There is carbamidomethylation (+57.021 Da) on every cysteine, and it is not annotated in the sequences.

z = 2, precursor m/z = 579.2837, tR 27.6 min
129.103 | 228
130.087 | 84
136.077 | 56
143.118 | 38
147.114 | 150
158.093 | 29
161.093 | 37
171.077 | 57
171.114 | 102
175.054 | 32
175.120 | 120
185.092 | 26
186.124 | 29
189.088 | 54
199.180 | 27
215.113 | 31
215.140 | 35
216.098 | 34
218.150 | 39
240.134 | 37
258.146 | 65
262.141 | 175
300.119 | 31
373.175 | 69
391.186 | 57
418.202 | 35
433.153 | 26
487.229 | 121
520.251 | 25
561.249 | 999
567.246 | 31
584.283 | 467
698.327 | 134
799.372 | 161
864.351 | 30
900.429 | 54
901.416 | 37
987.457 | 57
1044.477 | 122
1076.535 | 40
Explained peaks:
  175.12 y1
  487.23 y4
  584.28 y5
  698.33 y6
  799.37 y7
  900.43 y8
  987.46 y9
  1044.48 y10
  171.11 b2
  258.15 b3
  158.09 y1-NH3
  391.19 y7-H2O²⁺
  240.13 b3-H2O
  143.12 a2
  161.09 internal ST-CO
  171.08 internal ST-H2O
  189.09 internal ST
  216.10 internal TN
Peptide call: LGSTTNPS[Dehydrated]NER
Confidence: favoured
Competing matches: LGSTTNPSNE[Dehydrated]R (outside chance)
Observed mass: 1156.553 Da

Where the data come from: The sample derives from Bombyx mori. Sample details: material: whole animal; time: egg, freshly laid (white); stage: egg. Proteolysis was carried out with trypsin. Fragmentation: HCD; instrument: Orbitrap Exploris 480.